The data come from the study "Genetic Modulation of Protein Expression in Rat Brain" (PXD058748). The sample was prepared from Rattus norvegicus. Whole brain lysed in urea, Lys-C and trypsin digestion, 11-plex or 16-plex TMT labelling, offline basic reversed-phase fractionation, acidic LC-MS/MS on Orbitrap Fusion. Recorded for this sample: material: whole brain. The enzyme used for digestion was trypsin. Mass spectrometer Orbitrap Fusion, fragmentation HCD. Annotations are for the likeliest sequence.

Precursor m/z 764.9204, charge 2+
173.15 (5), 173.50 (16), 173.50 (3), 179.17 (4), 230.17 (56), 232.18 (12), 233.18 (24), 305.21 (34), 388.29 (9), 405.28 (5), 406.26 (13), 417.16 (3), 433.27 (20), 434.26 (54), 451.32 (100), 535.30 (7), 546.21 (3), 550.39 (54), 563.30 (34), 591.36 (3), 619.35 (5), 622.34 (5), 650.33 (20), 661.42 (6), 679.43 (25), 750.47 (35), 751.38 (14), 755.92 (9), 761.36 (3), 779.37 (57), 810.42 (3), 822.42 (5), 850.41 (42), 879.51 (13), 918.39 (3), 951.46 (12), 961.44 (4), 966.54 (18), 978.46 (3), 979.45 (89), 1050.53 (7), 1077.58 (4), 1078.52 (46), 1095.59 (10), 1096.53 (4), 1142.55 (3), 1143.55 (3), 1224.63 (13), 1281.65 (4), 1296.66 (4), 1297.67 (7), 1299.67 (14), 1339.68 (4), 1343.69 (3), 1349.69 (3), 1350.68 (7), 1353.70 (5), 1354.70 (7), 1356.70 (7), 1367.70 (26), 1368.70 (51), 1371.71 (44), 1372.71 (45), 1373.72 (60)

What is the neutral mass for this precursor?
Computed: 1527.826 Da. Method: (m/z − 1.00728) × 2.

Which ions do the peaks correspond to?
tag ion (305.21), a1 (406.26), internal ESEA (417.16), b1 (434.26), y1 (451.32), a2 (535.30), y2 (550.39), b2 (563.30), a3 (622.34), b3 (650.33), y3-H2O (661.42), y3 (679.43), y4 (750.47), a4 (751.38), prec-H2O(2+) (755.92), b4-H2O (761.36), b4 (779.37), a5 (822.42), b5 (850.41), y5 (879.51), a6 (951.46), b6-H2O (961.44), y6 (966.54), b6 (979.45), a7 (1050.53), y7-H2O (1077.58), b7 (1078.52), y7 (1095.59)

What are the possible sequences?
[TMTpro]-EESEAEVK[TMTpro]
Probability: 0.99
Next best: nothing close